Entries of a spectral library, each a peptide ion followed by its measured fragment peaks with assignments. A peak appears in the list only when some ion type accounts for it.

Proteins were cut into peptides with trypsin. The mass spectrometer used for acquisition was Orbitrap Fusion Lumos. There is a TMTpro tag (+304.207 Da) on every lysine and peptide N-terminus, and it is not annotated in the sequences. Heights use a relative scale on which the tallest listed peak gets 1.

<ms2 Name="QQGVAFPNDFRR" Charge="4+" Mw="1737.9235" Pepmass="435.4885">
<m_z>120.081 175.119 239.648 305.215 394.196 402.708 433.272 476.243 511.761 512.263 589.807 618.353 787.382 804.410</m_z>
<RelativeIntensity>0.420 0.223 0.159 0.475 0.254 1.000 0.632 0.227 0.280 0.291 0.206 0.268 0.262 0.129</RelativeIntensity>
<label>"F immonium" "y1" "y3^2" "whole tag" "y6-17^2" "y6^2" "b1" "y7^2" "y8^2" "y8^2 iso1" "y10^2" "b3" "y6-17" "y6"</label>
</ms2>
Probability: 99%

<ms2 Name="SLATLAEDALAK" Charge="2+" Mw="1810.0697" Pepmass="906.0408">
<m_z>392.247 451.321 505.329 522.355 576.367 677.415 706.476 790.503 821.512 861.538 1021.578 1105.599 1176.629 1289.724</m_z>
<RelativeIntensity>0.768 0.981 0.533 1.000 0.738 0.506 0.758 0.892 0.383 0.578 0.533 0.674 0.349 0.481</RelativeIntensity>
<label>"b1" "y1" "b2" "y2" "b3" "b4" "y4" "b5" "y5" "b6" "y7" "b8" "b9" "b10"</label>
</ms2>
Probability: 99%

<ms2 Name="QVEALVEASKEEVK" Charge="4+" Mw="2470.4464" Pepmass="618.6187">
<m_z>433.273 451.320 620.889 661.385 664.401 699.929 720.424 732.420 764.448 845.509</m_z>
<RelativeIntensity>0.269 1.000 0.179 0.507 0.170 0.241 0.213 0.798 0.265 0.657</RelativeIntensity>
<label>"b1" "y1" "y5^2" "b3" "y6^2" "y7^2" "EASK internal" "b4" "y8^2" "b5"</label>
</ms2>
Probability: 99%